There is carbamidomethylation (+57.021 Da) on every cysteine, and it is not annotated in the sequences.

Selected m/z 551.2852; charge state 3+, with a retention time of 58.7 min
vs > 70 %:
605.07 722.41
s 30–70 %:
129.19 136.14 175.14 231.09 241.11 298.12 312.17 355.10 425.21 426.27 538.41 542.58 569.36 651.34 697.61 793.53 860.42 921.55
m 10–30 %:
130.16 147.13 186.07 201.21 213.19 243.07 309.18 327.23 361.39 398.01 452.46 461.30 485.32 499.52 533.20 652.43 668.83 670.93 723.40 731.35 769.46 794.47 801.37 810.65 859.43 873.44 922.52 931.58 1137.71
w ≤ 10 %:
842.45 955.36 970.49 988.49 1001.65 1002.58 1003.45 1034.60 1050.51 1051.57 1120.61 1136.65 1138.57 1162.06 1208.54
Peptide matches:
1. EEGGAASEQAALILHR (0.99)
Mods: none; Chemical formula: C69H114N22O25; Calculated mass: 1650.8325 Da; Precursor mass error: +0.7 ppm; Backbone bonds with an ion: 13 of 15; Species: Danio rerio; Neutral mass: 1650.834 Da; Order not shown by the fragments: G4-A5
Fragment annotation:
ion	m/z
y1	175.14
y3++	213.19
a2	231.09
b2-H2O	241.11
b3-H2O	298.12
y2	312.17
b4-H2O	355.10
y3	425.21
y8++	461.30
y4	538.41
y10++	569.36
y11++	605.07
y5	651.34
y5 M+1	652.43
y13++	668.83
b14++	670.93
y14++	697.61
y6	722.41
y6 M+1	723.40
b8	731.35
y7	793.53
y7 M+1	794.47
b9	859.43
y8	921.55
y8 M+1	922.52
y9	1050.51
y10-NH3	1120.61
y10	1137.71
y10 M+1	1138.57
y11	1208.54

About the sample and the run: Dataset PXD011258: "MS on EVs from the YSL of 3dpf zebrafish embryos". Sample origin: Danio rerio. The study characterises extracellular vesicles (exosomes) in zebrafish using CD63-pHluorin as a marker. EVs from cultured zebrafish fibroblasts were profiled first. Then EVs from dissociated 3 dpf embryos expressing CD63-pHluorin in the yolk syncytial layer were enriched by GFP-trap and compared with a background pull-down from non-expressing control embryos. Embryos dissociated with collagenase I; exosomes isolated from supernatant by ultracentrifugation; GFP-trap enrichment; nanoLC C18 100 min gradient on Orbitrap Fusion, HCD with ion trap MS2. Conditions of this sample: material: extracellular vesicles. Protease used: trypsin. Spectra from LTQ Orbitrap, fragmentation method HCD. MS2 resolution: low (0.5 m/z tolerance).